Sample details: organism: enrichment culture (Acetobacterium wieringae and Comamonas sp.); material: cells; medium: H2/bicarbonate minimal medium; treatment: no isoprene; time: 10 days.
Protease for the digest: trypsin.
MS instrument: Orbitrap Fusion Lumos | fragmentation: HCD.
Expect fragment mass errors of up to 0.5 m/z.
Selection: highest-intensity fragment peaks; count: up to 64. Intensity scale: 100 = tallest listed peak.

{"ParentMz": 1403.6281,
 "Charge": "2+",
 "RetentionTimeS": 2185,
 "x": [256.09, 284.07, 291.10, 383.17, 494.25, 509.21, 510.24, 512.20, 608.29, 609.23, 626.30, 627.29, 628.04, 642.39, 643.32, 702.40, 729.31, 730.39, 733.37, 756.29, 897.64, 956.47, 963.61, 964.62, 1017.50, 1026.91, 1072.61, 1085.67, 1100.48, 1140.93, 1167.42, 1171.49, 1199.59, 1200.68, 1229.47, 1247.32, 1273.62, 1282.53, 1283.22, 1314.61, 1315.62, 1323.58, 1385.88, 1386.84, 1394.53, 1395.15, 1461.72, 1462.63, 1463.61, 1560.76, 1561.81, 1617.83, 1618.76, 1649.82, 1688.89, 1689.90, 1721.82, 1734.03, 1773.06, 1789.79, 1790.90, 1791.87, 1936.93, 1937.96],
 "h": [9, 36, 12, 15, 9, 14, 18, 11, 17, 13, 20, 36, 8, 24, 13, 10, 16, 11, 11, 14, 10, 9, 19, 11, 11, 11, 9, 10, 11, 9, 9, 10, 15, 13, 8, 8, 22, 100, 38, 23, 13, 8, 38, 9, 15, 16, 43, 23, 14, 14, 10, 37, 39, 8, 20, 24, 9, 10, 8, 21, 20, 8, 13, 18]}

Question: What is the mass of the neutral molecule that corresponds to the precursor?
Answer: 2805.242 Da; that is (m/z − 1.00728) times 2.

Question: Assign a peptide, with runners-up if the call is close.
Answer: ENPGEVEDFTAGVFDNENLSHDVSGK
Est. probability: 0.99
Other contenders: none found

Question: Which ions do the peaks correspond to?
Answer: 291.10 -> y3 | 642.39 -> y6 | 729.31 -> y7 | 956.47 -> y9 | 1085.67 -> y10 | 1199.59 -> y11 | 1314.61 -> y12 | 1461.72 -> y13 | 1560.76 -> y14 | 1617.83 -> y15 | 1688.89 -> y16 | 1789.79 -> y17 | 1936.93 -> y18 | 1282.53 -> y24²⁺ | 626.30 -> b6 | 1017.50 -> b9 | 1721.82 -> b16 | 509.21 -> b5-H2O | 510.24 -> b5-NH3 | 608.29 -> b6-H2O | 1100.48 -> b10-H2O | 1171.49 -> b11-H2O | 1229.47 -> b12-NH3 | 1394.53 -> p-H2O²⁺ | 643.32 -> y6 iso1 | 1200.68 -> y11 iso1 | 1315.62 -> y12 iso1 | 1462.63 -> y13 iso1 | 1561.81 -> y14 iso1 | 1618.76 -> y15 iso1 | 1689.90 -> y16 iso1 | 1790.90 -> y17 iso1 | 1937.96 -> y18 iso1

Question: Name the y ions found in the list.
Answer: y3, y6, y7, y9, y10, y11, y12, y13, y14, y15, y16, y17, y18 and y24.

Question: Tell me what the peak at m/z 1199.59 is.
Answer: m/z 1199.59 is labelled y11, which refers to the last 11 residues (NENLSHDVSGK), charge 1+.